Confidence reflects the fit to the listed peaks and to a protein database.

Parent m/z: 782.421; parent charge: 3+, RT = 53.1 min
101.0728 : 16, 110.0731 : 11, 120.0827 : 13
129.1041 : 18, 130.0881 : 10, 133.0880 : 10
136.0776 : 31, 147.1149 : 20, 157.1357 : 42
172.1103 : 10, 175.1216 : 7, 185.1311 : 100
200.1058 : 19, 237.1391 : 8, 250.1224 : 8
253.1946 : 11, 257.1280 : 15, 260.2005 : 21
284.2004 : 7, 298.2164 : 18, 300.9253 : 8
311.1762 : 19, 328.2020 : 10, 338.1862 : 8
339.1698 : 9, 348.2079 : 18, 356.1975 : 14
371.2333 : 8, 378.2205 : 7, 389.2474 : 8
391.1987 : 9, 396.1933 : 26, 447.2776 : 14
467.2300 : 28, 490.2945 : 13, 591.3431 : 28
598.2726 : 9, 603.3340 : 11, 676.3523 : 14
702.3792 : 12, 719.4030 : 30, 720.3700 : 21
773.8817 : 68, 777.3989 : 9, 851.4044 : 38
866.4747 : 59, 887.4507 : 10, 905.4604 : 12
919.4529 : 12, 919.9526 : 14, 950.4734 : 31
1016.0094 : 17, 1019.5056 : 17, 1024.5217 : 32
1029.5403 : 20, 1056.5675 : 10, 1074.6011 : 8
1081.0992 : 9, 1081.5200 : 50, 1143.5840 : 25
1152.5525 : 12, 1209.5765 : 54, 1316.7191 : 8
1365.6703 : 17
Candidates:
#1 LAIPIHVNDTQNYFQTTEIK (0.99)
Theoretical neutral mass: 2344.2063 Da
Share of listed intensity explained: 52%
From protein: ATP-dependent helicase/nuclease subunit A (addA, A0A7Z8G4J8)
Taxon: Carnobacterium divergens
Residues the ladder does not order: L1-A2, P4-I5, H6-T10
Interpreted peaks:
imm Q	101.0728
imm H	110.0731
imm F	120.0827
y1-H2O+	129.1041
y1-NH3+	130.0881
imm Y	136.0776
y1+	147.1149
a2+	157.1357
b2+	185.1311
y4-NH3++	237.1391
y2+	260.2005
b3+	298.2164
int(PIH)	348.2079
y3-H2O+	371.2333
y3+	389.2474
int(PIHV)	447.2776
y4+	490.2945
y5+	591.3431
int(PIHVND)	676.3523
y6-NH3+	702.3792
y6+	719.4030
y7+	866.4747
y15++	919.4529
y15++ M+1	919.9526
y17-NH3++	1016.0094
y17++	1024.5217
y8+	1029.5403
b10+	1074.6011
y9+	1143.5840
b12+	1316.7191
Likely interfering peptide: QAGVGAMVMSEISER (2+, m/z 782.89): y1+ 175.1216, b2+ 200.1058, b3+ 257.1280, b4+ 356.1975, y3+ 391.1987, y7+ 851.4044, y8+ 950.4734, y9+ 1081.5200, y10+ 1152.5525, y11+ 1209.5765, y13+ 1365.6703

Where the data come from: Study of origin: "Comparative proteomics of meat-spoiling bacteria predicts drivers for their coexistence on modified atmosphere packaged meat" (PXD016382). The protease here was trypsin. Instrument: Q Exactive HF-X; fragmentation: HCD.